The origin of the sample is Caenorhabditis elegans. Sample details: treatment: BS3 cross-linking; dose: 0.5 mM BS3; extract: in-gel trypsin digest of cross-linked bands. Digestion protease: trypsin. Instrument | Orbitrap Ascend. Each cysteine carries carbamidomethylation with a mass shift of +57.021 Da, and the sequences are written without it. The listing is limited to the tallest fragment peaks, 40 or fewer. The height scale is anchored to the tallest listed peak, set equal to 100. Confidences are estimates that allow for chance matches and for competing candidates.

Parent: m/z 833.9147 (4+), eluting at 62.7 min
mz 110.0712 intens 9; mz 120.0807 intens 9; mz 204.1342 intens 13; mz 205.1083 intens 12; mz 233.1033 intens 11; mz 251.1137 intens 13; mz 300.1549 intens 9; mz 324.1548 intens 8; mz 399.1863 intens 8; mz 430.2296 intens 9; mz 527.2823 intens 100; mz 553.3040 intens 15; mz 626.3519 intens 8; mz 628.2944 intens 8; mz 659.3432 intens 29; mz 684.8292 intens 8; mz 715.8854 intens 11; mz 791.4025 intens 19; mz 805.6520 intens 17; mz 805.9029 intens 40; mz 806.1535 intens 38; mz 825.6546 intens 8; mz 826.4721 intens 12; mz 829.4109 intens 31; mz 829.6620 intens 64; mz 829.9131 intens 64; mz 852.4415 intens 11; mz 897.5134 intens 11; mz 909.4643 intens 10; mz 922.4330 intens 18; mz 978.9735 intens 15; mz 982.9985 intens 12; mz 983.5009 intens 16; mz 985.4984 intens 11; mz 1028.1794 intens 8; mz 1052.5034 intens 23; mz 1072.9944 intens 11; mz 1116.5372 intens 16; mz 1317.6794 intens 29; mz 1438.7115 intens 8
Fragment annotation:
204.1342,y2
430.2296,y4
527.2823,y5
626.3519,y6
826.4721,y8
553.3040,y11++
1317.6794,y13
659.3432,y13++
715.8854,y14++
852.4415,y16++
909.4643,y17++
982.9985,y18++
1028.1794,y28+++
805.6520,y29++++
251.1137,b2
628.2944,b11++
684.8292,b12++
233.1033,b2-H2O
829.4109,precursor-H2O++++
829.6620,precursor-NH3++++
324.1548,internal-PPE
110.0712,imm(H)
120.0807,imm(F)
805.9029,y29++++ isotope
806.1535,y29++++ 2nd isotope
829.9131,precursor-NH3++++ isotope
983.5009,y18++ isotope
Call: [Acetyl]-AHESVNKDFGQIFNCLLPDAHASLVPPEGK (confidence 35%)